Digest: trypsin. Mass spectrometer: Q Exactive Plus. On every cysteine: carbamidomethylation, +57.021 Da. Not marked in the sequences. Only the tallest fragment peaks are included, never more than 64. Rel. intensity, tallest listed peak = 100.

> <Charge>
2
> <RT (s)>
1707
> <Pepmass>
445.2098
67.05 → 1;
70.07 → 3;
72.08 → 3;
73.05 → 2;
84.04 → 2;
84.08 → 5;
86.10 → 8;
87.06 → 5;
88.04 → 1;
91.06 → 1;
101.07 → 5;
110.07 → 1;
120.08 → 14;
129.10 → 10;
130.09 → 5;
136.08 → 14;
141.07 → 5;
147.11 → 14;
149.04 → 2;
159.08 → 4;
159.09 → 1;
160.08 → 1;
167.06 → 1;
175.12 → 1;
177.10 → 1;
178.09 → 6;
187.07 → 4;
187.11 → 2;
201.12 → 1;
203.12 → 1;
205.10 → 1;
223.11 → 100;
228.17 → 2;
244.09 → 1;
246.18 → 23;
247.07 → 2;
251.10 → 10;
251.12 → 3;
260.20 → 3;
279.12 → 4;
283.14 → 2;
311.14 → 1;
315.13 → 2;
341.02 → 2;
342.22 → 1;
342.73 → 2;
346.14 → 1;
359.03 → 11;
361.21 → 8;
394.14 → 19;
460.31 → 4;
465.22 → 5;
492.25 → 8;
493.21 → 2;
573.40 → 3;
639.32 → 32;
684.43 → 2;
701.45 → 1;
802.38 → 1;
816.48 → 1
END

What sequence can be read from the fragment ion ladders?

Precursor at m/z 445.2098 and 2+, hence neutral mass 888.405 Da.

y ions read from the C-terminal end; the starting point is water plus a proton (19.018):
y1 147.11: +128.09 = K
y2 246.18: +99.07 = V
y3 361.21: +115.03 = D
y4 492.25: +131.04 = M
y5 639.32: +147.07 = F
y6 802.38: +163.06 = Y
From the last y ion up to MH+: 87.03 = S

The matched peptide reads SYFMDVK and has a calculated mass of 888.405 Da.

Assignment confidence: 99%
Fragment ions:
* 147.11 = y1
* 246.18 = y2
* 361.21 = y3
* 492.25 = y4
* 639.32 = y5
* 802.38 = y6
* 251.10 = b2
* 129.10 = y1-H2O
* 130.09 = y1-NH3
* 228.17 = y2-H2O
* 223.11 = a2
* 247.07 = internal MD
* 251.12 = internal FM-CO
* 279.12 = internal FM
* 283.14 = internal YF-CO
* 311.14 = internal YF
* 346.14 = internal MDV
* 394.14 = internal FMD
* 493.21 = internal FMDV
* 72.08 = Imm-V
* 84.08 = Imm-K-NH3
* 88.04 = Imm-D
* 120.08 = Imm-F
* 136.08 = Imm-Y